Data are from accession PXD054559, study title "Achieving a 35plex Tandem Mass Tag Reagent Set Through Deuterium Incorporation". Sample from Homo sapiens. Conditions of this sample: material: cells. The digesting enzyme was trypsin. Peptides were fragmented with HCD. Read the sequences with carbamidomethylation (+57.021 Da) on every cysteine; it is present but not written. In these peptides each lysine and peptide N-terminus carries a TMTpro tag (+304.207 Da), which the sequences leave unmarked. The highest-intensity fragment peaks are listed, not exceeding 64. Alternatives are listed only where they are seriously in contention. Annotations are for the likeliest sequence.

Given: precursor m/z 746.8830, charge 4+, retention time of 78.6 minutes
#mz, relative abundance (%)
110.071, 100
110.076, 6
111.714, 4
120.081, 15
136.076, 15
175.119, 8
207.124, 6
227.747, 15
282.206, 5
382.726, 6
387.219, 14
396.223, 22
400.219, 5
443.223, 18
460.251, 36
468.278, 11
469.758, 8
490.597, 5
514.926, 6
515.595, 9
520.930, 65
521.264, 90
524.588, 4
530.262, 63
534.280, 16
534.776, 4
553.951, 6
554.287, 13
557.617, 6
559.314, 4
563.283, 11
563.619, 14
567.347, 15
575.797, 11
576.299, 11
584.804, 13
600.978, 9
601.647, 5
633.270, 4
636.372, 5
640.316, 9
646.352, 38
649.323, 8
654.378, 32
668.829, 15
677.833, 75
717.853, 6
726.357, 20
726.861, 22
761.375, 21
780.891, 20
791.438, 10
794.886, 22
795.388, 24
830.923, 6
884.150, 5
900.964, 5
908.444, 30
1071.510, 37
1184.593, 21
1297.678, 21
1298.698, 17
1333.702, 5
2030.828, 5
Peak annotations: y1 = 175.119; y4 = 460.251; y5 = 559.314; y6 = 646.352; y7 = 761.375; y8 = 908.444; y9 = 1071.510; y10 = 1184.593; y11 = 1297.678; b1 = 468.278; b2 = 567.347; b3 = 654.378; b4 = 791.438; b4 2+ = 396.223; b5 2+ = 469.758; b6 2+ = 534.280; b7 2+ = 584.804; b8 2+ = 649.323; b9 2+ = 677.833; b10 2+ = 726.357; b11 2+ = 794.886; b11 3+ = 530.262; b12 3+ = 563.283; b13 2+ = 900.964; b13 3+ = 600.978; y4-NH3 = 443.223; b3-H2O = 636.372; b4-H2O 2+ = 387.219; b7-H2O 2+ = 575.797; b8-H2O 2+ = 640.316; b9-H2O 2+ = 668.829; imm(H) = 110.071; imm(F) = 120.081; imm(Y) = 136.076; b12 3+ 13C = 563.619; b7-H2O 2+ 13C = 576.299; b10 2+ 13C = 726.861; b11 2+ 13C = 795.388
ID: YVSHFETEGPHVLLYFDSVPTSR - confident, 99%
Elemental formula: C132[13C]7H203N31[15N]2O40
Calculated monoisotopic mass: 2983.5041 Da
Error: -0.4 ppm
Bond coverage: 20 of 22
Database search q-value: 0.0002
Order not shown by the fragments: P20-S22